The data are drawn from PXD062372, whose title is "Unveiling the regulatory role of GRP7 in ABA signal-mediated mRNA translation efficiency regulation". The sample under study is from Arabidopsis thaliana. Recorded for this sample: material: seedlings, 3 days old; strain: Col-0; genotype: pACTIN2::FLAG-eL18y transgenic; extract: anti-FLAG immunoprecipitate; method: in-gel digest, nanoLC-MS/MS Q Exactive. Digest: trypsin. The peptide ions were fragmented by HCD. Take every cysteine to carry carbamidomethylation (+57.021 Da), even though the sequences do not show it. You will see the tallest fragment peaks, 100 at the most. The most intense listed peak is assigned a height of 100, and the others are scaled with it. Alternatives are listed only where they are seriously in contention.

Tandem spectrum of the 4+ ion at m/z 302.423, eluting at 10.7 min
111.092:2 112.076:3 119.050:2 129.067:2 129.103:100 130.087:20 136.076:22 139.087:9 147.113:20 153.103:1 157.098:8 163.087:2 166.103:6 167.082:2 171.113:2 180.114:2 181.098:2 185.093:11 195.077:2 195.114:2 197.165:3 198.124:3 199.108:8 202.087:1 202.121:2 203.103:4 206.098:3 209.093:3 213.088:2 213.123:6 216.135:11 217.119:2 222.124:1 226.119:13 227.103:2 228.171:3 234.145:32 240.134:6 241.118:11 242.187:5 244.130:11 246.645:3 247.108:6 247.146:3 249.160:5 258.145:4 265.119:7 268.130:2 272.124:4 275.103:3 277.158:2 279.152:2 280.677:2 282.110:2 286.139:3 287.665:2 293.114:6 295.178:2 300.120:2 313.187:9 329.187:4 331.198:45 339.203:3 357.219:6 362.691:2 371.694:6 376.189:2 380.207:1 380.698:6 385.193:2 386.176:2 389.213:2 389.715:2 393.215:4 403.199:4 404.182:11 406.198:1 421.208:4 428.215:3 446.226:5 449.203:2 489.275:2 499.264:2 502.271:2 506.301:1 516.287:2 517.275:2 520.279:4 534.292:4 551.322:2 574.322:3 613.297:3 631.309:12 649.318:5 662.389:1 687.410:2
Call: VKEYLKDPSK, 99%
Modified residues: none | Molecular formula: C55H91N13O17 | Intensity explained: 56% | Bond coverage: 8 of 9 | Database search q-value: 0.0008 | Measured neutral mass: 1205.663 Da
Fragment matches: 129.10 is y(1)-18, 130.09 is y(1)-17, 136.08 is imm. Y, 147.11 is y(1), 157.10 is y(3)-18^2, 166.10 is y(3)^2, 216.14 is y(2)-18, 217.12 is y(2)-17, 228.17 is b(2), 234.15 is y(2), 279.15 is y(5)-17^2, 282.11 is internal DPS-18, 287.67 is y(5)^2, 300.12 is internal DPS, 313.19 is y(3)-18, 331.20 is y(3), 339.20 is b(3)-18, 357.22 is b(3), 403.20 is internal KEY-18, 406.20 is internal EYL, 421.21 is internal KEY, 428.22 is y(4)-18, 446.23 is y(4), 502.27 is b(4)-18, 520.28 is b(4), 534.29 is internal KEYL, 574.32 is y(5), 687.41 is y(6)